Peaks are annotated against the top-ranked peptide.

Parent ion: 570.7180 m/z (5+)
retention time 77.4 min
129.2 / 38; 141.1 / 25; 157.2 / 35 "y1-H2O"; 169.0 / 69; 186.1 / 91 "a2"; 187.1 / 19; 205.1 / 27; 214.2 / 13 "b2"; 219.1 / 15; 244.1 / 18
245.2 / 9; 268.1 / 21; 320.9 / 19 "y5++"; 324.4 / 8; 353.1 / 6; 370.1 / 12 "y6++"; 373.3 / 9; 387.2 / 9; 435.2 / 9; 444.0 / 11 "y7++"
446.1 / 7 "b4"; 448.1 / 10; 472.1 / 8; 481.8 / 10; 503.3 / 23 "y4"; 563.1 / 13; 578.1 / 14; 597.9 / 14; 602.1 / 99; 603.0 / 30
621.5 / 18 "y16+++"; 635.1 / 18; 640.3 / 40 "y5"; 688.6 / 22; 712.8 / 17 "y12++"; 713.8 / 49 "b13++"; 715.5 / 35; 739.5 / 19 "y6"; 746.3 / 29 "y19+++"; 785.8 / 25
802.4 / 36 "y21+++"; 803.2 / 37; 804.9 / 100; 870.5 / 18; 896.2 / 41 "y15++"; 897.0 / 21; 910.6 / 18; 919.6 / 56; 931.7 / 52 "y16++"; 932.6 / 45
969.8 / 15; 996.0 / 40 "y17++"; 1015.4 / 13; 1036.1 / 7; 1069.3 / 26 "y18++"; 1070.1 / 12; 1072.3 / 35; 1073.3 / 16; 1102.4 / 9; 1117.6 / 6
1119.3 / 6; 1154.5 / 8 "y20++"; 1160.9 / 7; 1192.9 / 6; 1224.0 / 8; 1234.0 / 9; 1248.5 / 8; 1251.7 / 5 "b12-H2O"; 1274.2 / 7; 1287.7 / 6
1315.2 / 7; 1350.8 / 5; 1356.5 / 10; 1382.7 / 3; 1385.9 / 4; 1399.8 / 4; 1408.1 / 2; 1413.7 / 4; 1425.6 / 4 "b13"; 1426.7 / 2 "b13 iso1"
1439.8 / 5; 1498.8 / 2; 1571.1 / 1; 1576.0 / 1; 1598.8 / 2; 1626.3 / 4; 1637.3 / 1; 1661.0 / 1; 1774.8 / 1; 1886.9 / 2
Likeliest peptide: NVTMPAVFKAPIRPDIVNFVHTNLR (confidence 99%)
Calculated monoisotopic mass: 2848.5534 Da
Precursor error: +0.1 ppm
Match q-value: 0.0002
Source protein: Large ribosomal subunit protein uL4B (rpl4-b, P02385)
Location: 25-49
Organism: Xenopus laevis
Residues whose order the peaks leave open: N1-V2, T3-M4, P11-R13, P14-N18, T22-R25

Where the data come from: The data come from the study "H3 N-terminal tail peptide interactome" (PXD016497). The material is from Xenopus laevis. Proteins were cut into peptides with trypsin. Precursors were fragmented using HCD; instrument: Orbitrap Fusion. MS2 resolution: low (0.5 m/z tolerance).